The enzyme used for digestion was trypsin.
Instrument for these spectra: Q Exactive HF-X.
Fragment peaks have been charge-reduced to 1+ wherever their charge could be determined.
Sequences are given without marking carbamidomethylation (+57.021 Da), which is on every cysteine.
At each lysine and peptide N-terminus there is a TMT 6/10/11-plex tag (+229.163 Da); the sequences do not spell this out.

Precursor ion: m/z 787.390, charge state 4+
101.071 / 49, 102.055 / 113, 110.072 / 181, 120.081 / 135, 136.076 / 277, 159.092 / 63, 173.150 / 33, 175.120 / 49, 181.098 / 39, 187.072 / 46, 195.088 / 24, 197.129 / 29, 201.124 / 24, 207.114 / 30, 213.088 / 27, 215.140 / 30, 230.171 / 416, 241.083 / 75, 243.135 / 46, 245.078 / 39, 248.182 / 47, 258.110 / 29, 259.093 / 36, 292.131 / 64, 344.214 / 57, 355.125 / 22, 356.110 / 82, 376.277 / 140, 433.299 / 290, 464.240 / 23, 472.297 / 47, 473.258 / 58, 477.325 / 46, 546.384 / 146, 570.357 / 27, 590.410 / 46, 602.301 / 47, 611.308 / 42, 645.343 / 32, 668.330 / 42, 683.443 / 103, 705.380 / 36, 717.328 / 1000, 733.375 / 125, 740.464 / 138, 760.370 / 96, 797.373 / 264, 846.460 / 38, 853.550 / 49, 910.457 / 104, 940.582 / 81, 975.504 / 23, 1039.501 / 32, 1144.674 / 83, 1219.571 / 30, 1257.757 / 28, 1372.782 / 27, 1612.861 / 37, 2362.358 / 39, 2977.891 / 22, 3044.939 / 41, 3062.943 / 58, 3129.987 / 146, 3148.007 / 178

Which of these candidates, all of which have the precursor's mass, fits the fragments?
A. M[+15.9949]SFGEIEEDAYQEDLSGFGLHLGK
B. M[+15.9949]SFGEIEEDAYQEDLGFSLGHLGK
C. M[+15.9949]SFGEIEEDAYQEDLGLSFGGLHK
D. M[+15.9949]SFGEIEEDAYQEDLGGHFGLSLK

B = M[+15.9949]SFGEIEEDAYQEDLGFSLGHLGK. Ion types: b and y; matched: 14 for A, 16 for B, 12 for C and 11 for D.

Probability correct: 99%
Assignments:
immonium Q 101.071
immonium E 102.055
immonium H 110.072
immonium F 120.081
immonium Y 136.076
cleaved tag 230.171
SFG internal 292.131
y1 376.277
y2 433.299
b2 464.240
y3 546.384
b3 611.308
b4 668.330
y4 683.443
b5-CH4SO 733.375
y5 740.464
b5 797.373
b6-CH4SO 846.460
y6 853.550
b6 910.457
y7 940.582
b7-CH4SO 975.504
b7 1039.501
y9 1144.674
b9-CH4SO 1219.571
y10 1257.757
y11 1372.782
y13-NH3 1612.861